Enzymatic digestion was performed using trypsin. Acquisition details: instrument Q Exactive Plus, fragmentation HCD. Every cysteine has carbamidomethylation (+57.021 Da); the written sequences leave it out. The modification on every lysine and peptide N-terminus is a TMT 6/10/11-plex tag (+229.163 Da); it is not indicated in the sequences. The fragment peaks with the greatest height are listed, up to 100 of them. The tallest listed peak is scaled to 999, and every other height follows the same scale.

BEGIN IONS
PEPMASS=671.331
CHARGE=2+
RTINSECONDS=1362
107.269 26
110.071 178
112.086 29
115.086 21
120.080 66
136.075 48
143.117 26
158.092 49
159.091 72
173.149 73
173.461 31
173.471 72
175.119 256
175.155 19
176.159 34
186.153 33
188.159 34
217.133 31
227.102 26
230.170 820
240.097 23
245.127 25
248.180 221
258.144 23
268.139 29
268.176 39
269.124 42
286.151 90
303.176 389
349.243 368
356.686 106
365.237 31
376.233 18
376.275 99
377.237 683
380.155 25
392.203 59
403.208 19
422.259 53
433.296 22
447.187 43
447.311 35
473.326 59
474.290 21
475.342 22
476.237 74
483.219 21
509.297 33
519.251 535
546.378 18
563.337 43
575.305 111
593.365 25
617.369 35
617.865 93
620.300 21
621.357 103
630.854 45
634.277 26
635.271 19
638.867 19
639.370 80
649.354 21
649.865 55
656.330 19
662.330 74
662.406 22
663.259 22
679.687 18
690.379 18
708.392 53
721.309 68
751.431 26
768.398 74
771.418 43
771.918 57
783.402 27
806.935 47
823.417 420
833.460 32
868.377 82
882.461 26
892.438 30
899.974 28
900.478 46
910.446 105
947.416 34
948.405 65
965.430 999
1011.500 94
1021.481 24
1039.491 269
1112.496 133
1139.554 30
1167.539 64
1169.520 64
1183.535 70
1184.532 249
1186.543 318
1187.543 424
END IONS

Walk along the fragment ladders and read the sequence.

The neutral mass is 1340.647 Da for the 2+ precursor at m/z 671.331.

From a start of water plus a proton (19.018), the y ions read from the C-terminal end:
y1 175.119: +156.101 = R
y2 303.176: +128.057 = Q
y4 519.251: +216.075 = tentatively D + T, or E + S, order unknown
y5 634.277: +115.026 = D
y6 721.309: +87.032 = S
y7 868.377: +147.068 = F
y8 965.430: +97.053 = P
Step from the last y ion to MH+: 376.22 = F with the terminal +229.16

b ladder from the N-terminus, baseline proton = 1.007:
b1 377.237: +376.230 = F with the terminal +229.16
b2 474.290: +97.053 = P
b3 621.357: +147.067 = F
b4 708.392: +87.035 = S
b5 823.417: +115.025 = D
b6 910.446: +87.029 = S
b7 1039.491: +129.045 = E
b8 1167.539: +128.048 = Q
Remainder from the last b ion to MH+ minus water: 156.11 = R

The match is FPFSDSEQR (calculated mass 1340.656 Da).

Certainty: secure
What each peak is: y1 175.12, y2 303.18, y4 519.25, y5 634.28, y6 721.31, y7 868.38, y8 965.43, y8²⁺ 483.22, b1 377.24, b2 474.29, b3 621.36, b4 708.39, b5 823.42, b6 910.45, b7 1039.49, b8 1167.54, y1-NH3 158.09, y2-NH3 286.15, y8-H2O 947.42, y8-NH3 948.41, b4-H2O 690.38, b6-H2O 892.44, b7-H2O 1021.48, a1 349.24, a3 593.37, a7 1011.50, a8 1139.55, precursor-H2O²⁺ 662.33, PF-CO internal 217.13, PF internal 245.13, PFSD internal 447.19, PFSDSE internal 663.26, imm. R-NH3 112.09, imm. F 120.08, cleaved tag 230.17